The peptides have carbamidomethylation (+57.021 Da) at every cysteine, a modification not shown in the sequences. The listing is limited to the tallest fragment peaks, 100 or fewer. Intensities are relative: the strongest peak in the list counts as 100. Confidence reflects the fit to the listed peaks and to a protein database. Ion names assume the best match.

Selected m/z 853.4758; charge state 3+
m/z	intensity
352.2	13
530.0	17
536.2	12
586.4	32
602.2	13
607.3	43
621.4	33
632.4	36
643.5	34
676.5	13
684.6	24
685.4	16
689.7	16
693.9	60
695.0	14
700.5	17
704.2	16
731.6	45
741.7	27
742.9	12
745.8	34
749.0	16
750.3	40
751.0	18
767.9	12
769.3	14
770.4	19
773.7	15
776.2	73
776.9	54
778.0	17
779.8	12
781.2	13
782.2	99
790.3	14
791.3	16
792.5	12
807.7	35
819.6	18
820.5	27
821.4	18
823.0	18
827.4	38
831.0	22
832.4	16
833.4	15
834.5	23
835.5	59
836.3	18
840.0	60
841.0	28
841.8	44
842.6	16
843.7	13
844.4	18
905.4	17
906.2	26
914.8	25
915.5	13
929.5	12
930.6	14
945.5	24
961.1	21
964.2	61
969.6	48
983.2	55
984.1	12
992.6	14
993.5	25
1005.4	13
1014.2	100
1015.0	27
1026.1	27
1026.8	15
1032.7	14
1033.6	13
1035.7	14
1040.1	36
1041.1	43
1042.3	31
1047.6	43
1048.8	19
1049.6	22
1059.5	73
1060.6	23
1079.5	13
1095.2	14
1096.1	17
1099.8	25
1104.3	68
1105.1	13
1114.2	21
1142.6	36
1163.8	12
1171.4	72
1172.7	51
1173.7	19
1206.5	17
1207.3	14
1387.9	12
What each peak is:
  632.4 y5
  731.6 y6 +V
  844.4 y7 +L
  945.5 y8 +T
  1059.5 y9 +N
  1172.7 y10 +L
  1387.9 y12 +NT
  969.6 y17 2+
  1047.6 y18 2+ +R
  1104.3 y19 2+ +I
  782.2 y20 3+ +H
  352.2 b3 +TLH
  621.4 b5 +IR
  530.0 b9 2+
  586.4 b10 2+ +I
  643.5 b11 2+ +N
  693.9 b12 2+ +T
  807.7 b14 2+ +LN
  914.8 b16 2+ +TL
  964.2 b17 2+ +V
  992.6 b18 2+ +G
  1142.6 b20 2+ +LW
  700.5 b6-H2O
  1060.6 y9 13C
  1173.7 y10 13C
Best match: TLHIRPPENINTLNTLVGLWEK
Confidence in the match: 99%
Modified residues: none; Calculated monoisotopic mass: 2557.4017 Da; Mass error: +1.5 ppm; Share of listed intensity explained: 34%; Cleavages seen: 15 of 21; Source protein: NmrA-like domain-containing protein (KP509_07G010600, A0A8T2UBW9); Protein positions: 209-230; Taxon: Ceratopteris richardii; Order not fixed by the main ion series: T1-L2, P6-N9, L19-W20, E21-K22

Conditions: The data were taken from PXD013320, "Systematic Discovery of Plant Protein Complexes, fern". Organism of origin: Ceratopteris richardii. The sample: run type: fraction series; material: frond extract; extract: native extract, size exclusion chromatography. Enzyme: trypsin. The instrument was Orbitrap Fusion. Fragment tolerance: 0.5 m/z.